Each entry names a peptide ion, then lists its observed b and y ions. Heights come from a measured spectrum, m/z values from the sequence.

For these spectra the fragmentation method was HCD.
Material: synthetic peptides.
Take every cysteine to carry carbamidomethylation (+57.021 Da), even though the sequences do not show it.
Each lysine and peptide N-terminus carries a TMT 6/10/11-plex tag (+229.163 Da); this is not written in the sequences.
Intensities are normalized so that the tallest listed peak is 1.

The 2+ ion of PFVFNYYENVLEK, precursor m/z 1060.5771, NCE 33
<pre>
1744.8784;0.020 [b12]
1646.8628;0.030 [y11]
1615.8358;0.040 [b11]
1547.7943;0.150 [y10]
1502.7517;0.080 [b10]
1403.6833;0.090 [b9]
1400.7260;0.130 [y9]
1289.6404;0.110 [b8]
1286.6830;0.120 [y8]
1160.5978;0.120 [b7]
1123.6196;0.210 [y7]
997.5345;0.280 [b6]
960.5563;0.160 [y6]
834.4711;0.360 [b5]
831.5137;0.260 [y5]
720.4282;0.380 [b4]
717.4708;0.130 [y4]
618.4024;0.490 [y3]
573.3598;0.970 [b3]
505.3183;0.530 [y2]
474.2914;0.810 [b2]
376.2757;1.000 [y1]
327.2230;0.030 [b1]
</pre>

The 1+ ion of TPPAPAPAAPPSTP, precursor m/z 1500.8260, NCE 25
<pre>
1385.7626;0.230 [b13]
1284.7150;0.030 [b12]
1170.6154;1.000 [y13]
1100.6301;0.040 [b10]
1073.5626;0.030 [y12]
1003.5774;0.960 [b9]
976.5098;0.020 [y11]
932.5403;0.150 [b8]
905.4727;0.120 [y10]
861.5032;0.010 [b7]
764.4504;0.240 [b6]
737.3828;0.100 [y8]
596.3605;0.140 [b4]
498.2558;0.290 [y5]
331.2179;0.030 [b1]
</pre>

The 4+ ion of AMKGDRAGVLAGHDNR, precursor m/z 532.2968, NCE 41
<pre>
1009.5174;0.020 [y10]
961.5541;0.010 [b5]
938.4802;0.020 [y9]
881.4588;0.010 [y8]
793.4661;0.130 [b12^2+]
782.3904;0.080 [y7]
764.9553;0.060 [b11^2+]
729.4368;0.050 [b10^2+]
672.8947;0.050 [b9^2+]
669.3063;0.150 [y6]
651.3561;0.090 [b15^3+]
623.3605;0.030 [b8^2+]
613.3417;0.250 [b14^3+]
598.2692;0.110 [y5]
594.8498;0.010 [b7^2+]
583.3129;0.080 [y11^2+]
574.9995;0.040 [b13^3+]
541.2477;0.030 [y4]
529.3131;0.120 [b12^3+]
510.3060;0.030 [b11^3+]
486.6270;0.030 [b10^3+]
481.2807;0.150 [b5^2+]
448.9323;0.020 [b9^3+]
432.2478;0.010 [b2]
423.7672;0.020 [b4^2+]
415.9095;0.020 [b8^3+]
404.1888;0.070 [y3]
395.2565;0.030 [b3^2+]
391.6988;0.010 [y7^2+]
373.2233;0.030 [b6^3+]
335.1568;0.030 [y6^2+]
301.2073;0.050 [b1]
299.6382;0.040 [y5^2+]
289.1619;1.000 [y2]
271.1275;0.050 [y4^2+]
175.1190;0.240 [y1]
</pre>

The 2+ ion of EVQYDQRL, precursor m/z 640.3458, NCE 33
<pre>
992.4886;0.020 [b6]
921.4789;0.040 [y7]
864.4301;0.620 [b5]
822.4105;0.020 [y6]
749.4031;0.050 [b4]
694.3519;0.010 [y5]
586.3398;0.120 [b3]
574.7985;0.080 [b7^2+]
458.2812;0.080 [b2]
416.2616;1.000 [y3]
359.2128;0.120 [b1]
288.2030;0.020 [y2]
</pre>

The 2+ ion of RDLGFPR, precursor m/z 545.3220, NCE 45
<pre>
818.4722;0.152 [b5]
704.3726;0.228 [y6]
671.4038;0.215 [b4]
614.3823;0.051 [b3]
589.3456;0.759 [y5]
501.2982;0.165 [b2]
476.2616;0.101 [y4]
419.2401;0.076 [y3]
409.7397;0.089 [b5^2+]
386.2713;0.266 [b1]
336.2055;0.139 [b4^2+]
272.1717;0.291 [y2]
175.1190;1.000 [y1]
</pre>

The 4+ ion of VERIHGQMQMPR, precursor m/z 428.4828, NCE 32
<pre>
921.5468;0.010 [b6]
727.4664;0.010 [b4]
662.3113;0.130 [y5]
654.8558;0.160 [b9^2+]
590.8265;0.270 [b8^2+]
531.2708;0.320 [y4]
525.3063;1.000 [b7^2+]
461.2770;0.310 [b6^2+]
458.2812;0.020 [b2]
432.7663;0.200 [b5^2+]
403.2122;0.340 [y3]
394.2201;0.040 [b8^3+]
364.2368;0.030 [b4^2+]
350.5400;0.130 [b7^3+]
329.2386;0.010 [b1]
307.8538;0.040 [b6^3+]
307.6948;0.090 [b3^2+]
288.8466;0.100 [b5^3+]
272.1717;0.390 [y2]
175.1190;0.170 [y1]
136.5895;0.020 [y2^2+]
</pre>

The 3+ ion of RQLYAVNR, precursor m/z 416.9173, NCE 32
<pre>
863.4734;0.125 [y7]
861.5144;0.125 [b5]
735.4148;0.188 [y6]
622.3307;0.562 [y5]
537.8165;0.438 [b7^2+]
480.7950;0.375 [b6^2+]
459.2674;1.000 [y4]
431.2608;0.750 [b5^2+]
395.7423;0.250 [b4^2+]
388.2303;0.375 [y3]
386.2713;0.125 [b1]
314.2106;0.125 [b3^2+]
289.1619;0.188 [y2]
257.6686;0.188 [b2^2+]
193.6393;0.250 [b1^2+]
175.1190;0.688 [y1]
</pre>

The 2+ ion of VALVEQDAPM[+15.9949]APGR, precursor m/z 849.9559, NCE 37
<pre>
1370.6732;0.034 [y13]
1299.6816;0.034 [b10]
1152.6462;0.034 [b9]
1087.4836;0.034 [y10]
1055.5934;0.373 [b8]
984.5563;0.796 [b7]
869.5294;0.153 [b6]
830.3825;0.017 [y8]
741.4708;0.407 [b5]
715.3556;0.271 [y7]
644.3185;0.051 [y6]
612.4282;0.644 [b4]
513.3598;1.000 [b3]
400.2757;0.983 [b2]
400.2303;0.153 [y4]
329.2386;0.915 [b1]
329.1932;0.407 [y3]
232.1404;0.034 [y2]
175.1190;0.203 [y1]
</pre>

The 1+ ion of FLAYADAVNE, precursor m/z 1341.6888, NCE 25
<pre>
1194.6356;0.240 [b9]
1080.5928;0.960 [b8]
981.5243;0.710 [b7]
965.4575;0.020 [y9]
910.4872;1.000 [b6]
852.3734;0.010 [y8]
795.4603;0.480 [b5]
781.3363;0.030 [y7]
724.4232;0.550 [b4]
561.3598;0.510 [b3]
490.3227;0.300 [b2]
377.2386;0.170 [b1]
262.1034;0.020 [y2]
</pre>

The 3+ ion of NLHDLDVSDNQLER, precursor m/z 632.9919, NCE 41
<pre>
1303.6124;0.010 [y11]
1188.5854;0.020 [y10]
1075.5015;0.070 [y9]
960.4745;0.090 [y8]
937.4941;0.030 [b6]
861.4061;0.170 [y7]
774.3741;0.060 [y6]
709.3831;0.100 [b4]
659.3471;0.220 [y5]
594.3561;0.060 [b3]
545.3042;0.030 [y4]
469.2507;0.350 [b6^2+]
457.2972;0.700 [b2]
417.2456;0.040 [y3]
411.7372;0.050 [b5^2+]
355.1952;1.000 [b4^2+]
344.2131;0.390 [b1]
304.1616;0.040 [y2]
297.6817;0.310 [b3^2+]
175.1190;0.190 [y1]
</pre>

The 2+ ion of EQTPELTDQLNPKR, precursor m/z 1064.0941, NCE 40
<pre>
1640.9169;0.050 [y12]
1539.8693;0.400 [y11]
1442.8164;0.050 [y10]
1313.7739;0.120 [y9]
1271.6317;0.110 [b9]
1200.6898;0.150 [y8]
1143.5731;0.280 [b8]
1099.6421;0.120 [y7]
1028.5461;0.070 [b7]
984.6152;0.820 [y6]
927.4985;0.120 [b6]
856.5566;0.080 [y5]
814.4144;0.230 [b5]
770.4382;0.100 [y11^2+]
743.4725;0.100 [y4]
629.4296;0.370 [y3]
588.3190;0.570 [b3]
487.2714;1.000 [b2]
359.2128;0.970 [b1]
175.1190;0.370 [y1]
</pre>